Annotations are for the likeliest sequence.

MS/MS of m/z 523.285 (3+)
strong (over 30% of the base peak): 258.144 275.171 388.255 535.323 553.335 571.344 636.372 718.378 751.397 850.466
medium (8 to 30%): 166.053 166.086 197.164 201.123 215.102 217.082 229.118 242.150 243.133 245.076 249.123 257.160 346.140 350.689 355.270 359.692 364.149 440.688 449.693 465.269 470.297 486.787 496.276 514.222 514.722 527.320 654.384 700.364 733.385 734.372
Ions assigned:
| m/z | ion |
|---|---|
| 275.171 | y2 +QK |
| 388.255 | y3 +L |
| 535.323 | y4 +F |
| 636.372 | y5 +T |
| 751.397 | y6 +D |
| 850.466 | y7 +V |
| 355.270 | b3 +KLL |
| 470.297 | b4 +D |
| 571.344 | b5 +T |
| 718.378 | b6 +M(ox) |
| 359.692 | b6²⁺ |
| 257.160 | y2-H2O |
| 258.144 | y2-NH3 |
| 733.385 | y6-H2O |
| 734.372 | y6-NH3 |
| 553.335 | b5-H2O |
| 654.384 | b6-CH4SO |
| 700.364 | b6-H2O |
| 350.689 | b6-H2O²⁺ |
| 201.123 | LD-CO internal |
| 215.102 | VD internal |
| 217.082 | DT internal |
| 229.118 | LD internal |
| 242.150 | LQ internal |
| 249.123 | TF internal |
| 346.140 | DTF-H2O internal |
| 364.149 | DTF internal |
Top hit: KLLDTM(ox)VDTFLQK - 0.99
Share of listed intensity explained: 82% | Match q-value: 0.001 | From protein: Polyamine-modulated factor 1 (PMF1, Q6P1K2) | Position in protein: 36-48 | Protein's organism: Homo sapiens | Measured neutral mass: 1566.833 Da

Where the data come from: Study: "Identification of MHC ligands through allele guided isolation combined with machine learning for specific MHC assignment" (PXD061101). Sample species: Homo sapiens. Recorded for this sample: strain: LP-1; material: cell line MHC class I immunopeptides; extract: sequential acetonitrile elution (mix). Sample preparation did not include digestion with a protease. The measurements used Q Exactive as the mass spectrometer and HCD for fragmentation.